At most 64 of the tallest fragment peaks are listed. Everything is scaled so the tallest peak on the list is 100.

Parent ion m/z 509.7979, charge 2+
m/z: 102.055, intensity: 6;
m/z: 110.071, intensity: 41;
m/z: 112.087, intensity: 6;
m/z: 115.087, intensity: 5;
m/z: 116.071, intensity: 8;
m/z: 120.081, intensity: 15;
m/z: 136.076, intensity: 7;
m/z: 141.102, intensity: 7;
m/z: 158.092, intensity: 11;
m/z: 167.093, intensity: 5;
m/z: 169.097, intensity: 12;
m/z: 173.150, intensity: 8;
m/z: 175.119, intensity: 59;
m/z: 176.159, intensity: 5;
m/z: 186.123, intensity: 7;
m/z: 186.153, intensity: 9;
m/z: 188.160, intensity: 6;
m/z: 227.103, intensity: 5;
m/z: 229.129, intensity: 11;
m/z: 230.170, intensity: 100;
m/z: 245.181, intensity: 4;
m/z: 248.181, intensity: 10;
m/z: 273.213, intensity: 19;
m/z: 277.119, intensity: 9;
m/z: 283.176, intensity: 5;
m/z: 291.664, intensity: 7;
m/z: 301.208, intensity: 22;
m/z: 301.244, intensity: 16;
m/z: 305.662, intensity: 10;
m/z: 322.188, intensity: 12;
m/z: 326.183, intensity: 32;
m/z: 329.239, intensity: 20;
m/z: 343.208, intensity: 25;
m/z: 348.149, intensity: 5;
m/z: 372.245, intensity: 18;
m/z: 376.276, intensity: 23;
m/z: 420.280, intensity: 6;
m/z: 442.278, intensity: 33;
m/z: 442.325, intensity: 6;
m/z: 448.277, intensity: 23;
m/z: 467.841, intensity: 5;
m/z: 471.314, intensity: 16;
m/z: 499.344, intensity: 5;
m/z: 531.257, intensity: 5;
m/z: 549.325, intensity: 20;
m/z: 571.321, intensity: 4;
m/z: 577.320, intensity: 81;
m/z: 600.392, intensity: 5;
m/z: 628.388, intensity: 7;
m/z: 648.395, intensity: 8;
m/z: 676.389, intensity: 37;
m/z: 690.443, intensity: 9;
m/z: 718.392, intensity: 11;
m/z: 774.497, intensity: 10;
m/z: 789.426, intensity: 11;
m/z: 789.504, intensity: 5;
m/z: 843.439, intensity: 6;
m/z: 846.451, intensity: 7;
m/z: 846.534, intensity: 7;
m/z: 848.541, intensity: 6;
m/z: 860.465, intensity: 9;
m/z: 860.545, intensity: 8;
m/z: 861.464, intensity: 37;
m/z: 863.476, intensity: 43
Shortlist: {"[TMT6plex]-AFEVPAR": "high, 98%"}
PTMs: a TMT 6/10/11-plex tag on the N-terminus
Formula: C44[13C]4H76N11[15N]O12
Precursor error: +0.2 ppm
Bond coverage: 5 of 6
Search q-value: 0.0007
Organism: Homo sapiens
Neutral mass: 1017.581 Da
Peak assignments:
m/z: 102.055, intensity: 6, assignment: immonium E;
m/z: 110.071, intensity: 41, assignment: unknown;
m/z: 112.087, intensity: 6, assignment: immonium R-NH3;
m/z: 115.087, intensity: 5, assignment: unknown;
m/z: 116.071, intensity: 8, assignment: unknown;
m/z: 120.081, intensity: 15, assignment: immonium F;
m/z: 136.076, intensity: 7, assignment: unknown;
m/z: 141.102, intensity: 7, assignment: int PA-CO;
m/z: 158.092, intensity: 11, assignment: y1-NH3;
m/z: 167.093, intensity: 5, assignment: unknown;
m/z: 169.097, intensity: 12, assignment: int PA;
m/z: 173.150, intensity: 8, assignment: unknown;
m/z: 175.119, intensity: 59, assignment: y1;
m/z: 176.159, intensity: 5, assignment: unknown;
m/z: 186.123, intensity: 7, assignment: unknown;
m/z: 186.153, intensity: 9, assignment: unknown;
m/z: 188.160, intensity: 6, assignment: unknown;
m/z: 227.103, intensity: 5, assignment: unknown;
m/z: 229.129, intensity: 11, assignment: y2-NH3;
m/z: 230.170, intensity: 100, assignment: intact tag;
m/z: 245.181, intensity: 4, assignment: unknown;
m/z: 248.181, intensity: 10, assignment: unknown;
m/z: 273.213, intensity: 19, assignment: a1;
m/z: 277.119, intensity: 9, assignment: int FE;
m/z: 283.176, intensity: 5, assignment: unknown;
m/z: 291.664, intensity: 7, assignment: unknown;
m/z: 301.208, intensity: 22, assignment: b1;
m/z: 301.244, intensity: 16, assignment: unknown;
m/z: 305.662, intensity: 10, assignment: unknown;
m/z: 322.188, intensity: 12, assignment: unknown;
m/z: 326.183, intensity: 32, assignment: y3-NH3;
m/z: 329.239, intensity: 20, assignment: unknown;
m/z: 343.208, intensity: 25, assignment: y3;
m/z: 348.149, intensity: 5, assignment: unknown;
m/z: 372.245, intensity: 18, assignment: unknown;
m/z: 376.276, intensity: 23, assignment: unknown;
m/z: 420.280, intensity: 6, assignment: a2;
m/z: 442.278, intensity: 33, assignment: y4;
m/z: 442.325, intensity: 6, assignment: unknown;
m/z: 448.277, intensity: 23, assignment: b2;
m/z: 467.841, intensity: 5, assignment: unknown;
m/z: 471.314, intensity: 16, assignment: unknown;
m/z: 499.344, intensity: 5, assignment: unknown;
m/z: 531.257, intensity: 5, assignment: unknown;
m/z: 549.325, intensity: 20, assignment: a3;
m/z: 571.321, intensity: 4, assignment: y5;
m/z: 577.320, intensity: 81, assignment: b3;
m/z: 600.392, intensity: 5, assignment: unknown;
m/z: 628.388, intensity: 7, assignment: unknown;
m/z: 648.395, intensity: 8, assignment: a4;
m/z: 676.389, intensity: 37, assignment: b4;
m/z: 690.443, intensity: 9, assignment: unknown;
m/z: 718.392, intensity: 11, assignment: y6;
m/z: 774.497, intensity: 10, assignment: unknown;
m/z: 789.426, intensity: 11, assignment: unknown;
m/z: 789.504, intensity: 5, assignment: unknown;
m/z: 843.439, intensity: 6, assignment: unknown;
m/z: 846.451, intensity: 7, assignment: unknown;
m/z: 846.534, intensity: 7, assignment: unknown;
m/z: 848.541, intensity: 6, assignment: unknown;
m/z: 860.465, intensity: 9, assignment: unknown;
m/z: 860.545, intensity: 8, assignment: unknown;
m/z: 861.464, intensity: 37, assignment: unknown;
m/z: 863.476, intensity: 43, assignment: unknown

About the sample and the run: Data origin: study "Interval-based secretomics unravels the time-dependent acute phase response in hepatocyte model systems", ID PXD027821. Species of origin: Homo sapiens. Digestion was done with trypsin. Instrument = Q Exactive.